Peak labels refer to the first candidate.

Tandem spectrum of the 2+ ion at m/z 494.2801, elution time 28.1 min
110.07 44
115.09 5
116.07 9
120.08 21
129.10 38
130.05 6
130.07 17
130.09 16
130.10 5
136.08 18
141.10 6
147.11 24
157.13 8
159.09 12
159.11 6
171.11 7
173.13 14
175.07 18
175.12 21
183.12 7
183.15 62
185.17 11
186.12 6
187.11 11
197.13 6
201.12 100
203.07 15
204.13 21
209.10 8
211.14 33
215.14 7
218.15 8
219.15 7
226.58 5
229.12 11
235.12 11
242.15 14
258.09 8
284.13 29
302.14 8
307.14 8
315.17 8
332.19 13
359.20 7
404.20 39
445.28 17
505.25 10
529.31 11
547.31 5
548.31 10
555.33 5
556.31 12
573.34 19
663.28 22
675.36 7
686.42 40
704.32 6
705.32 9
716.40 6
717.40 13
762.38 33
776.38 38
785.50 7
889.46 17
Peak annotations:
m/z 147.11: y1 +K
m/z 204.13: y2 +G
m/z 332.19: y3 +Q
m/z 445.28: y4 +I
m/z 573.34: y5 +Q
m/z 686.42: y6 +L
m/z 785.50: y7 +V
m/z 203.07: b2 +DS
m/z 302.14: b3 +V
m/z 129.10: y1-H2O
m/z 130.09: y1-NH3
m/z 186.12: y2-H2O
m/z 187.11: y2-NH3
m/z 315.17: y3-NH3
m/z 556.31: y5-NH3
m/z 284.13: b3-H2O
m/z 175.07: a2
Suggested sequence: DSVLQIQGK, very strong
Modifications: none
Calculated mass: 986.5397 Da
Explained intensity: 29%

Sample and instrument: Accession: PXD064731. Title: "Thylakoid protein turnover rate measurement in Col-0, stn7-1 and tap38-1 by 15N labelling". The biological material was derived from Arabidopsis thaliana. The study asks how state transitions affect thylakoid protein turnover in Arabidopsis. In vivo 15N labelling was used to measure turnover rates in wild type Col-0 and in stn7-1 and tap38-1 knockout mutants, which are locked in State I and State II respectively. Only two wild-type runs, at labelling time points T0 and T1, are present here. Experimental condition: strain: Col-0; genotype: wild type; treatment: 15N metabolic labelling. The proteins were cleaved with trypsin. Run on Orbitrap Exploris 240, fragmented with HCD.